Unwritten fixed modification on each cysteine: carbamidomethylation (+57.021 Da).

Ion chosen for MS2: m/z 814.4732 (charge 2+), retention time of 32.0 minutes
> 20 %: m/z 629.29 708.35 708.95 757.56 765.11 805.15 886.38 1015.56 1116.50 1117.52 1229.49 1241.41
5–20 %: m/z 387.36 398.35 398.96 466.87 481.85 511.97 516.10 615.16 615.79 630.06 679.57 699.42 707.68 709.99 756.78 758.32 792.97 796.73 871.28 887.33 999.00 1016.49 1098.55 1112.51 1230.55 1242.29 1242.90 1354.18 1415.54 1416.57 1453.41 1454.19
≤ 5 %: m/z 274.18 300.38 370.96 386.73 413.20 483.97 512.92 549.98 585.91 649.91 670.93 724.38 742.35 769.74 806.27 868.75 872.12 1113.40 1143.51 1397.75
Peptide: VIGEITEEKLEIVR
Estimated confidence: 0.99
Bond coverage: 11 of 13; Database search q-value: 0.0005; Species: Trichococcus patagoniensis; Order taken from the database: G3-E4, V13-R14
Ions assigned:
1116.50  y9
708.35  y12 2+
765.11  y13 2+
1015.56  y8
1117.52  y9 isotope
1229.49  y10
757.56  y6
886.38  y7
805.15  precursor-H2O 2+
1241.41  b11
629.29  y5
1415.54  y12
1416.57  y12 isotope
516.10  y4
699.42  y12-H2O 2+
387.36  y3
1230.55  y10 isotope
871.28  b8
1112.51  b10
511.97  b5
1016.49  y8 isotope
615.16  y10 2+
398.96  b4
887.33  y7 isotope
1098.55  y9-H2O
1242.29  b11 isotope
370.96  a4
742.35  b7
512.92  b5 isotope
1113.40  b10 isotope
1397.75  y12-H2O
274.18  y2
724.38  b7-H2O
872.12  b8 isotope

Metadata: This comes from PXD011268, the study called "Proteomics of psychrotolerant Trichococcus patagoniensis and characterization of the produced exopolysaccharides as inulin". The sample originates from Trichococcus patagoniensis. Recorded for this sample: strain: DSM 18806T; material: cells; treatment: growth at 30 °C; extract: French press lysate, in-gel tryptic digest; fraction: gel slice b. The digest was prepared with trypsin. Run on LTQ Orbitrap, fragmented with CID. Low-resolution MS/MS; allow 0.5 m/z on fragment masses.